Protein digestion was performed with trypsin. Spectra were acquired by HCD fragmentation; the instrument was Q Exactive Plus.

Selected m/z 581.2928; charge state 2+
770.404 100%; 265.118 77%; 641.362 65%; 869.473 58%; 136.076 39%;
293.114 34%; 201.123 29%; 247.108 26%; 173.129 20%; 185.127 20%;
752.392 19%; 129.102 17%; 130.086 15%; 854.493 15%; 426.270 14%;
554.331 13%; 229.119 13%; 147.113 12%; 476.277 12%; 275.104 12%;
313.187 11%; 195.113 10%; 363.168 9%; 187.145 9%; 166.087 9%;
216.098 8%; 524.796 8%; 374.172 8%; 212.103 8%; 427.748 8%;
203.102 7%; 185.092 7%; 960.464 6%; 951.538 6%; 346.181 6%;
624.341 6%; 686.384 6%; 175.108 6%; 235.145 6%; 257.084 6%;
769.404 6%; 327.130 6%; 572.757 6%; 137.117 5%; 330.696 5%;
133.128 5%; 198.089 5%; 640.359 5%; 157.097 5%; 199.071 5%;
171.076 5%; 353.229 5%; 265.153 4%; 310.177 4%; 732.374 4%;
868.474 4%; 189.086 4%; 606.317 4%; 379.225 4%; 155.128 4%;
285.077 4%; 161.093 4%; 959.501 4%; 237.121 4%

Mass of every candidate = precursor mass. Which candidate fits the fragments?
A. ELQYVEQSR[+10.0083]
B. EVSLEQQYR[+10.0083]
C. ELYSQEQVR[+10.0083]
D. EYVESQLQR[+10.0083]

Answer: D
Matched fragment ions of the b and y series: 1 for A, 2 for B, 1 for C and 8 for D.

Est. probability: 0.99
Ion assignments:
m/z 136.08: imm(Y)
m/z 185.13: y1
m/z 198.09: int. SQ-H2O
m/z 201.12: int. VE-CO
m/z 216.10: int. SQ
m/z 229.12: int. VE
m/z 265.12: a2
m/z 275.10: b2-H2O
m/z 293.11: b2
m/z 313.19: y2
m/z 374.17: b3-H2O
m/z 426.27: y3
m/z 554.33: y4
m/z 624.34: y5-NH3
m/z 641.36: y5
m/z 752.39: y6-H2O
m/z 770.40: y6
m/z 869.47: y7